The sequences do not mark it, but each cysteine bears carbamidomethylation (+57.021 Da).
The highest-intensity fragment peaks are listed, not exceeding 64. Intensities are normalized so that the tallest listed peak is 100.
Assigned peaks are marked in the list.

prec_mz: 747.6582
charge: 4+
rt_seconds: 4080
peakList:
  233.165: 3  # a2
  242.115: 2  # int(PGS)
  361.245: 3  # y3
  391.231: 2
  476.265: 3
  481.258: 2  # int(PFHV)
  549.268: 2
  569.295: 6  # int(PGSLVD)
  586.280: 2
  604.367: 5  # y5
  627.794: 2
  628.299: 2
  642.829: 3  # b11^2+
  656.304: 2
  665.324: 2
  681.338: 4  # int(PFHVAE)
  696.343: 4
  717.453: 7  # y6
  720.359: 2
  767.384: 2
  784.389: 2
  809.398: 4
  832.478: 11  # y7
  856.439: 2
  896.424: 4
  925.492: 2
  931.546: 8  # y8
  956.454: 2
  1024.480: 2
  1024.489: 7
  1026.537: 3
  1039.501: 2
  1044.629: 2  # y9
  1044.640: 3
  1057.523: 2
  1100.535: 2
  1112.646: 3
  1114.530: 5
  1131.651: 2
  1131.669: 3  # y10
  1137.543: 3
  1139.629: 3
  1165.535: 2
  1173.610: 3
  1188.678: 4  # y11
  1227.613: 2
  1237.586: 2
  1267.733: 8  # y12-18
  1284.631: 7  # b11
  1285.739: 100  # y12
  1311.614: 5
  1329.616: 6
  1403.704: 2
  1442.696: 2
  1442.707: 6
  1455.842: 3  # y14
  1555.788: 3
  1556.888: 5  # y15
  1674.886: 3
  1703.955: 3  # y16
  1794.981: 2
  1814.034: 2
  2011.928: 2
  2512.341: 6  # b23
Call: FLSQPFHVAEQFTGIPGSLVDIKDTIK, probability 99%
Modified residues: none | Share of listed intensity explained: 63% | Source protein: ATP synthase subunit beta (atpD, A0A3M7TGU0) | Position in protein: 437-463 | Residues whose order the peaks leave open: F1-Q11, G14-I15, T25-K27

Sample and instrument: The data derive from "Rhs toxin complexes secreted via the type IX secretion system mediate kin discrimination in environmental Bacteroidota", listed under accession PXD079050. The sample was sourced from Chryseobacterium nematophagum. The sample: material: culture supernatant (secreted proteins); time: overnight culture; extract: TCA precipitation. The enzyme used for digestion was trypsin. Tandem mass spectra were obtained on timsTOF HT.